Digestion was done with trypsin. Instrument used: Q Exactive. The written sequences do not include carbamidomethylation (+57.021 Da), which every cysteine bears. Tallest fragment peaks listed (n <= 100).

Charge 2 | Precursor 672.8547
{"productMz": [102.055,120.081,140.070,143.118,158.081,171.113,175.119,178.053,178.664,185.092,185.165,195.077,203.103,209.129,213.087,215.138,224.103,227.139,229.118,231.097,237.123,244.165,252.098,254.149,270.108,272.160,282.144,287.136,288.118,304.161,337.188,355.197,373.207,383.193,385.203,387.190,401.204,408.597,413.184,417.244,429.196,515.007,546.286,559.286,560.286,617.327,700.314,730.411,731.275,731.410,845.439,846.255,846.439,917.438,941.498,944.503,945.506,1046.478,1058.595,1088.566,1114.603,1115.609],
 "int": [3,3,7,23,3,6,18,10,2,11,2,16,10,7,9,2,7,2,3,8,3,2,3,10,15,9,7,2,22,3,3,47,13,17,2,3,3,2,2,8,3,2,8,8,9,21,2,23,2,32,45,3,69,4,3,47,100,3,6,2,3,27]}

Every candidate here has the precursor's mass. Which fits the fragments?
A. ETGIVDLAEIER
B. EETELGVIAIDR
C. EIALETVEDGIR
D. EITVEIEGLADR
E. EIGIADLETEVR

Answer: A (ETGIVDLAEIER).

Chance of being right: 99%
Explained peaks: 175.12 y1, 304.16 y2, 417.24 y3, 546.29 y4, 617.33 y5, 730.41 y6, 845.44 y7, 944.50 y8, 1114.60 y10, 231.10 b2, 288.12 b3, 401.20 b4, 287.14 y2-NH3, 213.09 b2-H2O, 270.11 b3-H2O, 383.19 b4-H2O, 102.06 a1, 203.10 a2, 373.21 a4, 254.15 int. TGI-H2O, 272.16 int. TGI, 429.20 int. DLAE